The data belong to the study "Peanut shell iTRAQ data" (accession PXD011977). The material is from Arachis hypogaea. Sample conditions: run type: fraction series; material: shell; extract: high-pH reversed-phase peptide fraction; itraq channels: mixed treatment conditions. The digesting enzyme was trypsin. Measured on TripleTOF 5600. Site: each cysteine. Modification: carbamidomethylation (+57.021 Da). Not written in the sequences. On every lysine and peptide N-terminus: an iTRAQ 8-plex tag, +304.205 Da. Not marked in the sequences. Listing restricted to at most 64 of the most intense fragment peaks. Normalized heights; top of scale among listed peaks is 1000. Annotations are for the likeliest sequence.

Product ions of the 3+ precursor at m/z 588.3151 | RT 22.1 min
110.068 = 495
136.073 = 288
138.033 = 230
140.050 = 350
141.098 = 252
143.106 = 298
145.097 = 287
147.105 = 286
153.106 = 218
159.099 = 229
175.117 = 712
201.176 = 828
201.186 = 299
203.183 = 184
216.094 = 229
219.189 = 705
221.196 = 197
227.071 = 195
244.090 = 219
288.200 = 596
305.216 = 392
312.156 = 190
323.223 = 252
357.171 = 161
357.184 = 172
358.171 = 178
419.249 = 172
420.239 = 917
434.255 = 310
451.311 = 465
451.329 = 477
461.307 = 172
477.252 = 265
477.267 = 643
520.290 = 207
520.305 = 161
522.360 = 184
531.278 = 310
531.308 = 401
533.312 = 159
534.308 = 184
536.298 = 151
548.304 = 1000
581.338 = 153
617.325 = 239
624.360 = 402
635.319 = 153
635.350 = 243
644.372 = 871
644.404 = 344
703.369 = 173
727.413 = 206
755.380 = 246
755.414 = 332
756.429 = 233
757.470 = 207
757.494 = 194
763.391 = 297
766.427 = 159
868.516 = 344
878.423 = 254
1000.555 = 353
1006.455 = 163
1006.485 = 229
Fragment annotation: 175.117 -> y1 +R, 288.200 -> y2 +I, 531.278 -> y4 +NE, 644.372 -> y5 +L, 757.470 -> y6 +I, 1000.555 -> y8 +DQ, 420.239 -> b1 +D, 477.267 -> b2 +G, 548.304 -> b3 +A, 635.319 -> b4 +S, 763.391 -> b5 +Q, 878.423 -> b6 +D, 1006.485 -> b7 +Q, 434.255 -> y7-18(2+), 617.325 -> b4-18, 520.305 -> a3, 305.216 -> intact tag
Peptide call: DGASQDQILNEIR
ID confidence: 0.99
Elemental formula: C66[13C]7H123N22[15N]O27
Monoisotopic mass: 1761.9164 Da
Error: +4.0 ppm
Matched intensity: 37%
Measured neutral mass: 1761.923 Da